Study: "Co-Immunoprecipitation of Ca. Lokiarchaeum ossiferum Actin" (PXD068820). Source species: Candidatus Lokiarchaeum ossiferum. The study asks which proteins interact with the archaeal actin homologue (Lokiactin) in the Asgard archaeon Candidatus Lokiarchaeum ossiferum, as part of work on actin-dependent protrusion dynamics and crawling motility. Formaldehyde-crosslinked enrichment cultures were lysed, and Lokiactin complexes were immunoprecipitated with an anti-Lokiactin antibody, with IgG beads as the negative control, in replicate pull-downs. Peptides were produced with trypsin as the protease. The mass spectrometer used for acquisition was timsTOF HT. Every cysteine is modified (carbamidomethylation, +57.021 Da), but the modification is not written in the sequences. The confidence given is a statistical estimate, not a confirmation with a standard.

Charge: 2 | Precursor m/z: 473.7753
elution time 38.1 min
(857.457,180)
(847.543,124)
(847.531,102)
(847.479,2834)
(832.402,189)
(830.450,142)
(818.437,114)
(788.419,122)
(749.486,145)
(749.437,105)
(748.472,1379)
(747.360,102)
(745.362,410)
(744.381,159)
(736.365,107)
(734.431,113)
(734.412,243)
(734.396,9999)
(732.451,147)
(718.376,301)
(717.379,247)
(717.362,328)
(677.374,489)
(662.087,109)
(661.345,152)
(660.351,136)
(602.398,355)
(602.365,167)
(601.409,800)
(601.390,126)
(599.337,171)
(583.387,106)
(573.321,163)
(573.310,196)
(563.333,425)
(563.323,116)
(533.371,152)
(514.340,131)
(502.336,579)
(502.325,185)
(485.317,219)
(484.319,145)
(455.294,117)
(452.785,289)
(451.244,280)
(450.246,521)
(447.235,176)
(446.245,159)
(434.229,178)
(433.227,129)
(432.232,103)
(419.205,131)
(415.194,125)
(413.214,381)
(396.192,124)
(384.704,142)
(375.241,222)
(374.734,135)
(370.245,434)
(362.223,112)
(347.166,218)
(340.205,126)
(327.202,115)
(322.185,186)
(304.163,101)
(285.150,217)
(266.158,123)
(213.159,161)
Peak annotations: {"y2 +FR": 322.185, "y3 +Q": 450.246, "y4 +I": 563.333, "y5 +N": 677.374, "y6 +G": 734.396, "y7 +L": 847.479, "b2 +VL": 213.159, "y3-18": 432.232, "y5-17": 660.351, "y6-17": 717.362, "y7-17": 830.450, "int. GNIQ": 413.214}
Proposed peptide: VLGNIQFR, probability 99%
Molecular formula: C43H71N13O11
Precursor error: -3.7 ppm
Share of listed intensity explained: 57%
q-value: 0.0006
Source protein: Transcription regulator TrmB N-terminal domain-containing protein (NEF87_001274, A0ABY6HQY6)
Residues: 984-991
Organism: Candidatus Lokiarchaeum
Stretches of unproven order: F7-R8